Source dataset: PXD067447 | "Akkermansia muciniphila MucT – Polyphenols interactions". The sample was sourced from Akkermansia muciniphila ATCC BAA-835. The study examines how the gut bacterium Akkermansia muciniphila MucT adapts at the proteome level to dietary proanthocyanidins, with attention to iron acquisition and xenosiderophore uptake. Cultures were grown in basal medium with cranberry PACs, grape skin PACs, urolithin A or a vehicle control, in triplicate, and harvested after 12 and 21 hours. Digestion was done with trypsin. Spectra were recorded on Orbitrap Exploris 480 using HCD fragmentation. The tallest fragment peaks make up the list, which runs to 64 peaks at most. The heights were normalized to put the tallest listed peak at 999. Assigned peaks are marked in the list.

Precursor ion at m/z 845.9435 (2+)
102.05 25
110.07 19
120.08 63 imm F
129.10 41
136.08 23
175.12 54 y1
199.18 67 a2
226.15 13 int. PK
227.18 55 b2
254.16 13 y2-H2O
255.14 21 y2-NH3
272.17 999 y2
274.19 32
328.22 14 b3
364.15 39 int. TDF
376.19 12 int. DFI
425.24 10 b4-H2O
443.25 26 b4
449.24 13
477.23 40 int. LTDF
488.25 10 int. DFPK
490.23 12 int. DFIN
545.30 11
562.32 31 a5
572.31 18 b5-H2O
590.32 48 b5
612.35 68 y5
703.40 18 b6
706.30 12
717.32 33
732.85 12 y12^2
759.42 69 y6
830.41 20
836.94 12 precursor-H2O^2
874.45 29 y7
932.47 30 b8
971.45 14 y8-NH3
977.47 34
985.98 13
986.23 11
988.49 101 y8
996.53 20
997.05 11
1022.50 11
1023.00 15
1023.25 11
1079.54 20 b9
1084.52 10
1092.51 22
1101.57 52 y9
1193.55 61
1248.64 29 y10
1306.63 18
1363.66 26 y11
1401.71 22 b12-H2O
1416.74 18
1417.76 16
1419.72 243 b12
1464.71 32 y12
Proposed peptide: LLTDFINDFPKDPR (confidence 0.99)
Modified residues: none; Mass error: -0.1 ppm; Cleavages seen: 10 of 13; Protein: Tetratricopeptide TPR_2 repeat protein (Amuc_1240, B2URI0); Protein positions: 435-448; Taxon: Akkermansia muciniphila; Neutral mass: 1689.872 Da; Order taken from the database: P10-D12